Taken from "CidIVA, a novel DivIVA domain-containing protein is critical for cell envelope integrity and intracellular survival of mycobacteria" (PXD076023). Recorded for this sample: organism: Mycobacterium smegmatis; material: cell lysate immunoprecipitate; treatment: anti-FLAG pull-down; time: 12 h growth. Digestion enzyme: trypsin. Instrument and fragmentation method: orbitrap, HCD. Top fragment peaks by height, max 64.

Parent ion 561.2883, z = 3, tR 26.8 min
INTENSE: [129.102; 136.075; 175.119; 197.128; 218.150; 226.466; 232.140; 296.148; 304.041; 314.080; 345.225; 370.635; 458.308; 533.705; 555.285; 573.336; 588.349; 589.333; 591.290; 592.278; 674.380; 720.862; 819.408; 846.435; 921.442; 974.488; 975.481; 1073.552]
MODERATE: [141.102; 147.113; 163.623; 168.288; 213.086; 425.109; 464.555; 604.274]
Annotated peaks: 175.119 is y1; 232.140 is y2; 345.225 is y3; 458.308 is y4; 573.336 is y5; 674.380 is y6; 846.435 is y8; 974.488 is y9; 1073.552 is y10; 720.862 is y13++; 591.290 is b5-H2O; 592.278 is b5-NH3; 296.148 is b5-H2O++; 819.408 is b7-NH3; 555.285 is precursor-H2O+++
Peptide: QLTEHVQGDTDLIGR (almost certain)
Formula: C70H116N22O26 | Calculated monoisotopic mass: 1680.8431 Da | Precursor error: -0.0 ppm | Explained intensity: 51% | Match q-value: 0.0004 | Precursor neutral mass: 1680.843 Da | Order not fixed by the main ion series: Q1-L2, T3-H5, G8-D9